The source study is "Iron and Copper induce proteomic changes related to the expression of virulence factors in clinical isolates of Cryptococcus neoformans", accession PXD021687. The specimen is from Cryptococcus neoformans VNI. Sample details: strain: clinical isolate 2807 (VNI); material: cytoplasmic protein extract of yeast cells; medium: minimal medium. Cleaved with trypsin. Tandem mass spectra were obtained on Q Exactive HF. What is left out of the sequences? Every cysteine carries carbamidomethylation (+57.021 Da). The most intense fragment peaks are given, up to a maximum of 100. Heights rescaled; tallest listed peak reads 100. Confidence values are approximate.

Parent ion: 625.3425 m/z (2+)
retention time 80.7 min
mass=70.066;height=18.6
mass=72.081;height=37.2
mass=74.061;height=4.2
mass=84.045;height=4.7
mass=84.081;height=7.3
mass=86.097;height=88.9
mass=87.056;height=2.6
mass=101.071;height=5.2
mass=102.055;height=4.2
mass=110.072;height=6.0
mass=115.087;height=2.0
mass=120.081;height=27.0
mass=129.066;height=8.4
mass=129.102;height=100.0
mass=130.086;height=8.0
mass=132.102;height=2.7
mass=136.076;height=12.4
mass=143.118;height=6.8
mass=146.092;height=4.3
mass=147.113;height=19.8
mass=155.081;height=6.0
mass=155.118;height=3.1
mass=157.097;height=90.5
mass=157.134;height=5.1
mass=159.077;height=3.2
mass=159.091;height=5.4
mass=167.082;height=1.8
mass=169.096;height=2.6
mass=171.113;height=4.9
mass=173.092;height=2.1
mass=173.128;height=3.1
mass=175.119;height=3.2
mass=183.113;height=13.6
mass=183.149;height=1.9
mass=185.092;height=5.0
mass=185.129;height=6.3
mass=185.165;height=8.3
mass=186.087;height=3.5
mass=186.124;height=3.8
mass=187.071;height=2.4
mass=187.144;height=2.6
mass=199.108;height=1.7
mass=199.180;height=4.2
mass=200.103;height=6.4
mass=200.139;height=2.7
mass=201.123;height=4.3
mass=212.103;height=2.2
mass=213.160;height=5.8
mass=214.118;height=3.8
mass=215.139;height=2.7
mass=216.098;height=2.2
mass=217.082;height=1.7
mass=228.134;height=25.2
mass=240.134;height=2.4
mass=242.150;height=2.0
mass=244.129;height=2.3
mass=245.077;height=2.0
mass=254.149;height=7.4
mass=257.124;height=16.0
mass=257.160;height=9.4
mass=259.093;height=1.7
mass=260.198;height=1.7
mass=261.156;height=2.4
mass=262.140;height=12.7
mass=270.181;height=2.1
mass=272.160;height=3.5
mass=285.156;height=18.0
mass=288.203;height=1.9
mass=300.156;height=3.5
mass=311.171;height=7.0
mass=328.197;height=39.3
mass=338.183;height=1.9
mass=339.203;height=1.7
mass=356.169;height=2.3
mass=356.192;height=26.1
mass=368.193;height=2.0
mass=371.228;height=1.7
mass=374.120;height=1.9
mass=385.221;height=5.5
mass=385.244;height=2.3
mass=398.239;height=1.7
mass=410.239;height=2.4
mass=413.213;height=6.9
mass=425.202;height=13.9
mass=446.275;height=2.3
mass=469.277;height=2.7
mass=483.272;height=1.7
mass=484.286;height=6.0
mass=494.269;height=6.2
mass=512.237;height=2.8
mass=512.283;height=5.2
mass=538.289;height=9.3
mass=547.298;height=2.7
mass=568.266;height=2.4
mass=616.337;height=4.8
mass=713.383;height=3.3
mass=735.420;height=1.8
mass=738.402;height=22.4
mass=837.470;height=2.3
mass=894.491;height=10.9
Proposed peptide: GVAGAGVLSLYDK (confidence 99%)
Modifications: none; Chemical formula: C56H92N14O18; Monoisotopic mass: 1248.6714 Da; Matched intensity: 76%; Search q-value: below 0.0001; Organism: Cryptococcus neoformans; Observed mass: 1248.670 Da
Annotated peaks:
mz,ion
72.081,imm V
84.081,imm K-NH3
86.097,imm L/I
101.071,int AG-CO
129.066,int AG
129.102,a_2
130.086,y_1-NH3
136.076,imm Y
143.118,int VA-CO
147.113,y_1
157.097,b_2
171.113,int VA
173.128,int LS-CO
183.113,int LS-H2O
185.165,int VL-CO
186.087,int GAG
200.103,int AGA
200.139,a_3
201.123,int LS
213.160,int VL
228.134,b_3
244.129,y_2-H2O
257.124,int AGAG
257.160,a_4
262.140,y_2
270.181,int GVL
285.156,b_4
328.197,a_5
338.183,b_5-H2O
356.192,b_5
385.221,a_6
410.239,y_7-H2O 2+
413.213,b_6
425.202,y_3
483.272,y_9 2+
484.286,a_7
494.269,b_7-H2O
512.283,b_7
538.289,y_4
547.298,y_11 2+
616.337,prec-H2O 2+
738.402,y_6
837.470,y_7
894.491,y_8